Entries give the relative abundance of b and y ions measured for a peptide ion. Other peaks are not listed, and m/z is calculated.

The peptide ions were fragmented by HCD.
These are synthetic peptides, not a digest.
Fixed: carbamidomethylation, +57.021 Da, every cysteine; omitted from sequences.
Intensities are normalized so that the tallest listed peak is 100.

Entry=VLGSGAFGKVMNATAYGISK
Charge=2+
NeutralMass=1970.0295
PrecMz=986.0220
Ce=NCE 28
(147.113,12) (y1)
(234.145,54) (y2)
(347.229,18) (y3)
(404.250,48) (y4)
(485.272,19) (b6)
(567.314,28) (y5)
(638.351,20) (y6)
(739.398,37) (y7)
(743.890,19) (y14++)
(779.408,21) (y15++)
(807.919,23) (y16++)
(812.911,30) (b17++)
(817.457,21) (b9)
(851.435,35) (y17++)
(879.946,100) (y18++)
(916.525,41) (b10)
(924.479,20) (y9)
(936.488,51) (y19++)
(1047.566,20) (b11)
(1055.519,58) (y10)
(1154.587,65) (y11)
(1232.646,16) (b13)
(1339.704,50) (y13)
(1486.772,32) (y14)
END

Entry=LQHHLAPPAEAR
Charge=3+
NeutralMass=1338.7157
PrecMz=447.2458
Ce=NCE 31
(175.119,11) (y1)
(242.150,4) (b2)
(246.156,18) (y2)
(258.638,2) (b4++)
(272.148,21) (y5++)
(315.180,19) (b5++)
(320.674,97) (y6++)
(350.698,33) (b6++)
(375.199,5) (y3)
(379.209,11) (b3)
(399.224,10) (b7++)
(446.236,13) (y4)
(481.264,6) (y9++)
(516.268,23) (b4)
(543.289,100) (y5)
(549.794,6) (y10++)
(629.352,14) (b5)
(640.341,62) (y6)
(700.389,32) (b6)
(711.378,10) (y7)
(824.462,7) (y8)
(961.521,4) (y9)
END